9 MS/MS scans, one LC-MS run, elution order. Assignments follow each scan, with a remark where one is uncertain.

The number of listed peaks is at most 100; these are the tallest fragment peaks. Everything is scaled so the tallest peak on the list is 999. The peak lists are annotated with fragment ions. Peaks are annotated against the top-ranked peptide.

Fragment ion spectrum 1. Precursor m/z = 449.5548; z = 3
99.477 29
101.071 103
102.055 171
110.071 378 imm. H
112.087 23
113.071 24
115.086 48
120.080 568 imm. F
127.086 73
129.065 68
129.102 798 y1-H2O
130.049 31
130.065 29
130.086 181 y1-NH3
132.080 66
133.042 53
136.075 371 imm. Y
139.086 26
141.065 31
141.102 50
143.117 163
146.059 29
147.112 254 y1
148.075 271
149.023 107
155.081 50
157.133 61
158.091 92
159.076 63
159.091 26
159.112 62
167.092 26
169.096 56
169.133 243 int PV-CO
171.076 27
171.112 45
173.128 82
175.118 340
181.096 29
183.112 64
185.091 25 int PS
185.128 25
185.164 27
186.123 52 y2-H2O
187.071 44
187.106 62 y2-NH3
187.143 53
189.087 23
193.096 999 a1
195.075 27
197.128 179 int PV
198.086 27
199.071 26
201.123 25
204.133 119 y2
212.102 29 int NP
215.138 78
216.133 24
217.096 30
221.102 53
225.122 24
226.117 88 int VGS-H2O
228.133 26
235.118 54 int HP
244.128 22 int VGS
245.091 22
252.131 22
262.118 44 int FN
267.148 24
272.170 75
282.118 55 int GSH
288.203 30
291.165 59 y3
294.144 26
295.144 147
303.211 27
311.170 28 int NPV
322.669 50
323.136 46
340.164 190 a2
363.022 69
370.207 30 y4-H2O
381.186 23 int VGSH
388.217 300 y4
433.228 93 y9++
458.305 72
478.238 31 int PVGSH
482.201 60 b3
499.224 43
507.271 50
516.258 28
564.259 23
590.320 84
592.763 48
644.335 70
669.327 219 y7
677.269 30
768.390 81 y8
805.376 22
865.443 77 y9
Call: [+57.0215]-YFNPVGSHPSGK
How sure: likely, 75%
Runners-up: another sequence or form, unlikely, 25%

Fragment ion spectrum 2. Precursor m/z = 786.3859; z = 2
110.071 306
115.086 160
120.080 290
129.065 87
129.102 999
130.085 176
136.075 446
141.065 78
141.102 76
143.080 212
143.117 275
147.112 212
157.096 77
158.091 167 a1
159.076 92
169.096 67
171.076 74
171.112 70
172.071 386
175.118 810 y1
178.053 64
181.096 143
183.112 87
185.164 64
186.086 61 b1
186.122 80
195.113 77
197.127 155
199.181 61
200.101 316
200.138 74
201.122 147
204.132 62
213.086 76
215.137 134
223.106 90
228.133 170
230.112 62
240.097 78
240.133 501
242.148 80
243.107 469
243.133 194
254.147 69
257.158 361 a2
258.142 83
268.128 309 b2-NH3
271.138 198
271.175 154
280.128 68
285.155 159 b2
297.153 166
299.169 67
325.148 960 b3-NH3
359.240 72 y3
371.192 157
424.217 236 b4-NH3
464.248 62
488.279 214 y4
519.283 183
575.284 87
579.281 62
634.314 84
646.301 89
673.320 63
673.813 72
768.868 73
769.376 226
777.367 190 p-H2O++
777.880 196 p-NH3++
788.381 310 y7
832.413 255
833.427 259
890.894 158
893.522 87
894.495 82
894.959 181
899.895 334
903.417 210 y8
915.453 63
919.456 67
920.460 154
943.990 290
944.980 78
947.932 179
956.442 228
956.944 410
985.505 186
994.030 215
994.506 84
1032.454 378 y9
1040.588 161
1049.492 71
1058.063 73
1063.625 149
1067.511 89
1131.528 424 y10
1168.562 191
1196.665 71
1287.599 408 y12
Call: [+57.0215]-QVGVVEDQGDEIAR
How sure: possible, 55%
Runners-up: another sequence or form, possible, 45%

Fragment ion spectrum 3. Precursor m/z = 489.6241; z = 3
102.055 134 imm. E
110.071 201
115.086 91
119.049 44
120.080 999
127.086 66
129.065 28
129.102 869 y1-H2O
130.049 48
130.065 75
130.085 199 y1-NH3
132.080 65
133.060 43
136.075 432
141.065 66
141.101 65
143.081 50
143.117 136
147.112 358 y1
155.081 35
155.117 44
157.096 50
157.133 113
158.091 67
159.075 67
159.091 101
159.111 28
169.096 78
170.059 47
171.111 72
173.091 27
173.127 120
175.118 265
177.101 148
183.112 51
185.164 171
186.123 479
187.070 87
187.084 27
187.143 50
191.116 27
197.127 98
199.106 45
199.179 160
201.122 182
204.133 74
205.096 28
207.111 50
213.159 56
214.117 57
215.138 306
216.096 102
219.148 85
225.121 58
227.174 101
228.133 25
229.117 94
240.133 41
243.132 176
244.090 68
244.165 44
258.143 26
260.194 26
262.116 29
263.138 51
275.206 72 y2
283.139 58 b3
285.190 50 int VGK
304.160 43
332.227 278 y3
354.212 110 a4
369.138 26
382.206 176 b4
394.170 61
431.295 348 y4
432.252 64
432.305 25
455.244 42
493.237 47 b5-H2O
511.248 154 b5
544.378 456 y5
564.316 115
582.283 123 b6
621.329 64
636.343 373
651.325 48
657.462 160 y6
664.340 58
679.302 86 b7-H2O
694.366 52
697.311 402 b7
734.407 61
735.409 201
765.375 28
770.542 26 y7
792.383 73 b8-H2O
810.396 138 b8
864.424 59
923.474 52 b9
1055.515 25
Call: KN[-17.0265]GVEADLILVGKK
How sure: likely, 70%
Runners-up: another sequence or form, unlikely, 30%

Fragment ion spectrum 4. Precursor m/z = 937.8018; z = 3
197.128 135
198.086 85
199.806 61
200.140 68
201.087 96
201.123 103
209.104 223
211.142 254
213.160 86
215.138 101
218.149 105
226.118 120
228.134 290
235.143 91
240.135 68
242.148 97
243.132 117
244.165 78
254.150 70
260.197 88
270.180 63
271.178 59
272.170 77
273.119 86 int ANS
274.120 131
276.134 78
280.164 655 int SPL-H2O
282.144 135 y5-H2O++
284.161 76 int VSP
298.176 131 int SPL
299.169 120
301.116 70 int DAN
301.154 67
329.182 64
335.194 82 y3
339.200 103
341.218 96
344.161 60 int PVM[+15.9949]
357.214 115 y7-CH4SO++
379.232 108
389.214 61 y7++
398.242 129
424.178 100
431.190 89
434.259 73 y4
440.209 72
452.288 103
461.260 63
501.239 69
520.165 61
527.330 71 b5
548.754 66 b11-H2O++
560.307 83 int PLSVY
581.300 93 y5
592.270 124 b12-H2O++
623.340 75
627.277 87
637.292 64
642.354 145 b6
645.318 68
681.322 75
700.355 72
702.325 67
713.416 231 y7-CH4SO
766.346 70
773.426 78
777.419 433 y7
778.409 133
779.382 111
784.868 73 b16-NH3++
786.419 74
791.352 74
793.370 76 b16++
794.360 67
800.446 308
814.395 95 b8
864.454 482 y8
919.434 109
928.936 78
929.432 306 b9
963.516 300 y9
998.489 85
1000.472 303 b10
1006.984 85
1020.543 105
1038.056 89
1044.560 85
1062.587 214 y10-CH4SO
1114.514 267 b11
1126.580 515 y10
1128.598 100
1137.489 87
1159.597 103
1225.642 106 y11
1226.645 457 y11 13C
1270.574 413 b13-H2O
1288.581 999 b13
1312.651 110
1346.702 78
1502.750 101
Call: RLTGVDGDDANSSPLSVYVSPVM[+15.9949]VSTK with an M+1 precursor
How sure: confident, 98%
Runners-up: none

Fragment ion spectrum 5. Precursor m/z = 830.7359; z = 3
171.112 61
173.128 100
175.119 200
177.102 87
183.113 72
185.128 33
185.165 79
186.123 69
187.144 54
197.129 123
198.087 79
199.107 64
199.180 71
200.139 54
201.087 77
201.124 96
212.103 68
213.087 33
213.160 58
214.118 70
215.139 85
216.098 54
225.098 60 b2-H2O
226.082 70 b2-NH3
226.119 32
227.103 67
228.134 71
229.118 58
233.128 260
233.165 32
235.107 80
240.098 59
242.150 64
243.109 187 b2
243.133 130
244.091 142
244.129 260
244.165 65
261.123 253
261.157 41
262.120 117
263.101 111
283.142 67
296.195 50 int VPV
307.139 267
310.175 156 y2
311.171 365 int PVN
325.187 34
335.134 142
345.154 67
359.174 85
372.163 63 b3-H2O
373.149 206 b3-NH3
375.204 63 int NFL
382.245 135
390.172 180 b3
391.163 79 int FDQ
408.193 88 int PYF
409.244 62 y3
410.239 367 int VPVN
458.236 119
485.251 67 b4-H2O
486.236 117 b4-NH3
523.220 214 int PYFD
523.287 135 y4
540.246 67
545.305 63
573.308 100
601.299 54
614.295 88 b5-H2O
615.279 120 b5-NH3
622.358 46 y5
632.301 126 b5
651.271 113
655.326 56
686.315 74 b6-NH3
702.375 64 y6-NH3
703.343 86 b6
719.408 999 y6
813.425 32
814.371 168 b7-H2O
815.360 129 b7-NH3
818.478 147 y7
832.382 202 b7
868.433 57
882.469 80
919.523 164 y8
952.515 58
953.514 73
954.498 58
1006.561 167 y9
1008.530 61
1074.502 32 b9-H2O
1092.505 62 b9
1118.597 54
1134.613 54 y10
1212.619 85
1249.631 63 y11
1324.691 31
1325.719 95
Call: QNFLEAEPYFDQSTVPVNVYK with an M+2 precursor
How sure: likely, 75%
Runners-up: QNFLEAEPYFDQ[+0.9840]STVPVNVYK with an M+1 precursor, unlikely, 15%
The 1 Da shift has two readings: isotope or deamidation.

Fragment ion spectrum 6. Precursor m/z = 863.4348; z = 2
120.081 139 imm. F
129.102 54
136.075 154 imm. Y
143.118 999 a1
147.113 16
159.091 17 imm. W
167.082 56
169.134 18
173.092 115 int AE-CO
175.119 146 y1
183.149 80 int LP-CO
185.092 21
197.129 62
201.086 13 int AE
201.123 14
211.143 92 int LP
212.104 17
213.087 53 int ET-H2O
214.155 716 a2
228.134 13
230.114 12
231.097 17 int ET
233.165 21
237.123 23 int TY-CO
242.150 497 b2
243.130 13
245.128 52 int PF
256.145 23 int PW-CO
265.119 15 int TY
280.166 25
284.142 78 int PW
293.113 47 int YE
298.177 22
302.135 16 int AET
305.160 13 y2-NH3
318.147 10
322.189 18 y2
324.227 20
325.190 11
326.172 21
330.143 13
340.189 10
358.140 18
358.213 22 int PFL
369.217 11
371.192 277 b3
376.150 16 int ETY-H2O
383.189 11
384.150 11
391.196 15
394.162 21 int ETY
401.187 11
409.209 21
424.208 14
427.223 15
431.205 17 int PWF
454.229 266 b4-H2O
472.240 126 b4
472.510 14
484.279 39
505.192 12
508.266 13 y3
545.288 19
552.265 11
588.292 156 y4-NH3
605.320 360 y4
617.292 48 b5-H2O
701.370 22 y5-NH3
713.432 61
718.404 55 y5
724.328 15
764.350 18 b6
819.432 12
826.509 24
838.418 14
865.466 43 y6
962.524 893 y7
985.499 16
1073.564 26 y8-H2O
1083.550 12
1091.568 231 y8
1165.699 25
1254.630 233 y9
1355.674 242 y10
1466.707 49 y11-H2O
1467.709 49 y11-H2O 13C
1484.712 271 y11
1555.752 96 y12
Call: [+57.0215]-LAETYEPFLPWFR
How sure: probable, 85%
Runners-up: another sequence or form, unlikely, 15%

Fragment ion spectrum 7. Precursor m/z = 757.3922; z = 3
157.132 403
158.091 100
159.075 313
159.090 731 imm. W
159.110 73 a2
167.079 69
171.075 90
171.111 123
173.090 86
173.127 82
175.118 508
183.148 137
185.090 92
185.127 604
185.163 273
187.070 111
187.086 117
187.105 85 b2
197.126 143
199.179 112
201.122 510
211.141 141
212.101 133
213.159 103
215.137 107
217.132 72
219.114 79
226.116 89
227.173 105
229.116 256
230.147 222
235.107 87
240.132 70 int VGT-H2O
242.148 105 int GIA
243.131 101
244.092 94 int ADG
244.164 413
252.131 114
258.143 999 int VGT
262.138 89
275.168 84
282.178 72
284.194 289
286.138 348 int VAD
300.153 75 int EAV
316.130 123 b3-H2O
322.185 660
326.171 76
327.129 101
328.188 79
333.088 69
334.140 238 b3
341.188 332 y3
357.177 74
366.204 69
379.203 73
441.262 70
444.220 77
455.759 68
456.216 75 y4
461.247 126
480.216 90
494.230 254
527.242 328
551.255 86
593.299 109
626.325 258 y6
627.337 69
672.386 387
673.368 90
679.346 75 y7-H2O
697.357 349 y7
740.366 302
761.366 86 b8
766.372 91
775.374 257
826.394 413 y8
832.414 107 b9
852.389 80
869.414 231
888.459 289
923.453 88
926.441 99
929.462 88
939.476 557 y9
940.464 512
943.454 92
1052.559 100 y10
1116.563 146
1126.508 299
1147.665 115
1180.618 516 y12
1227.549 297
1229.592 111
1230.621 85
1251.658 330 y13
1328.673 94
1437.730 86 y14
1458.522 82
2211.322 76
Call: VSM[+15.9949]VGTGIAWAGAILEAVADGHK with an M+1 precursor
How sure: confident, 99%
Runners-up: none

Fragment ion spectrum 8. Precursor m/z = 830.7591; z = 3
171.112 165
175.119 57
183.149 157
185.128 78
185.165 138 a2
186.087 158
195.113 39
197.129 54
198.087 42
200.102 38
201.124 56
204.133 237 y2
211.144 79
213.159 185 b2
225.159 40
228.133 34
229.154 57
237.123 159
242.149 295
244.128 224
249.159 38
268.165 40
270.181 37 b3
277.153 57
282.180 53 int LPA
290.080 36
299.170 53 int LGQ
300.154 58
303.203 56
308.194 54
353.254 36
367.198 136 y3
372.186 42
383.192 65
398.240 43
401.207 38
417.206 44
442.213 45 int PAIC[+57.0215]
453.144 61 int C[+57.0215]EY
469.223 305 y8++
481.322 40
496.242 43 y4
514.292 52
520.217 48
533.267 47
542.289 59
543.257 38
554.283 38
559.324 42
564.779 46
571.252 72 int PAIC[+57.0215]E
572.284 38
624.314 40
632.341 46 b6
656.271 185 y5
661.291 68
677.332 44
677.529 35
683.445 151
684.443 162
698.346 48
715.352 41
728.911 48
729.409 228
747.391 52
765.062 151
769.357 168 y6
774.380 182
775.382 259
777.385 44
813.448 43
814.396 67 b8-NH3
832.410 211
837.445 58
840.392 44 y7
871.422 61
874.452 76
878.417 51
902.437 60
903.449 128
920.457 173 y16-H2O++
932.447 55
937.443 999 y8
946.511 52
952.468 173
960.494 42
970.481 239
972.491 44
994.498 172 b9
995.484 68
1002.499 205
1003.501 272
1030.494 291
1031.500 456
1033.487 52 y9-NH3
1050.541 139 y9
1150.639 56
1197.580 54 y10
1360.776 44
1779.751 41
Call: VLGSQFAQYLGQFLPAIC[+57.0215]EYGK with an M+1 precursor
How sure: confident, 98%
Runners-up: none

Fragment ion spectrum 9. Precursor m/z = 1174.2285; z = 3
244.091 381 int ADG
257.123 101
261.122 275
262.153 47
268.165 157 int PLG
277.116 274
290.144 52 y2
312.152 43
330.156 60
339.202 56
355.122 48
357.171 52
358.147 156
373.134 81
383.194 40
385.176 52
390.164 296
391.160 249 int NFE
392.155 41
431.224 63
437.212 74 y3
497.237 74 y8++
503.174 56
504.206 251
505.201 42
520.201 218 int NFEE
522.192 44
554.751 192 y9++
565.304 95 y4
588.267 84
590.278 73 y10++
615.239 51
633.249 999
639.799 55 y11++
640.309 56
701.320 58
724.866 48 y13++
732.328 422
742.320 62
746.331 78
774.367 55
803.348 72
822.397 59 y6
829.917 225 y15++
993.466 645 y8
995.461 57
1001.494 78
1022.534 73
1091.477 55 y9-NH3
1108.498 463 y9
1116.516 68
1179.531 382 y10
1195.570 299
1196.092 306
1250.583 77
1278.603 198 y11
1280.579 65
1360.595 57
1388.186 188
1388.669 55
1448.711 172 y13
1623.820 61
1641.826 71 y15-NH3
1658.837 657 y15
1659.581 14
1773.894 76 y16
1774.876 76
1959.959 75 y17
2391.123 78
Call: GNFEEDIGATLPLGFWDPLGLVADGNQEKFDR
How sure: probable, 90%
Runners-up: none

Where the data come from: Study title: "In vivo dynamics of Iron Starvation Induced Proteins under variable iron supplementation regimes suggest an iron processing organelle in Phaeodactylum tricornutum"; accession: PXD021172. The sample is from Phaeodactylum tricornutum. Sample details: material: cells. The proteins underwent trypsin digestion. Source instrument: Q Exactive Plus.